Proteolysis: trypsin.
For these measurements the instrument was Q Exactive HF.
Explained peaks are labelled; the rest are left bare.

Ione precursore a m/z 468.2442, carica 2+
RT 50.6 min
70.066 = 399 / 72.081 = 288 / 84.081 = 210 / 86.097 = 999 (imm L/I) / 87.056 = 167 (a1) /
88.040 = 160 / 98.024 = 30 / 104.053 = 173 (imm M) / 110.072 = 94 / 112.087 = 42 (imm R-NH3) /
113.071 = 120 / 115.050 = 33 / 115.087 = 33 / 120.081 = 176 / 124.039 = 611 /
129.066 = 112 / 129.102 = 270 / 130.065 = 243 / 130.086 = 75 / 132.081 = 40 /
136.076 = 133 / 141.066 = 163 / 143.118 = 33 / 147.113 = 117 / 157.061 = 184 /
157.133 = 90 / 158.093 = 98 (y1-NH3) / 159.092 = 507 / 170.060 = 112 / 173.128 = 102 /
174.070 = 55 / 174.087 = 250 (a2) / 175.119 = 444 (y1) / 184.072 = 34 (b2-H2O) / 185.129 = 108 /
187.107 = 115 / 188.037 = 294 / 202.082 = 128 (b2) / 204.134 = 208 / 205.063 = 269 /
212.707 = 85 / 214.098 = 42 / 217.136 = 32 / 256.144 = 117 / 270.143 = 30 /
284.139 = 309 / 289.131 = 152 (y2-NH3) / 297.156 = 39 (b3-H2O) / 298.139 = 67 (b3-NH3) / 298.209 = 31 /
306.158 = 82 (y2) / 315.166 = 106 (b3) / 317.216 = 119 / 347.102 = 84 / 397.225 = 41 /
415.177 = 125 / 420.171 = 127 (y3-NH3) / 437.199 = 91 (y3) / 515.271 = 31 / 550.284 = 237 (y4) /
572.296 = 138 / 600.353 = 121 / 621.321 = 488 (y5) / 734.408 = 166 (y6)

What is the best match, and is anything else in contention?
- NSLALMMR (99%)

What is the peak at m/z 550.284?
The peak at m/z 550.284 is the ion y4, which here means the last 4 residues (LMMR), charge 1+.

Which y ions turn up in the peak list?
y1, y2, y3, y4, y5 and y6.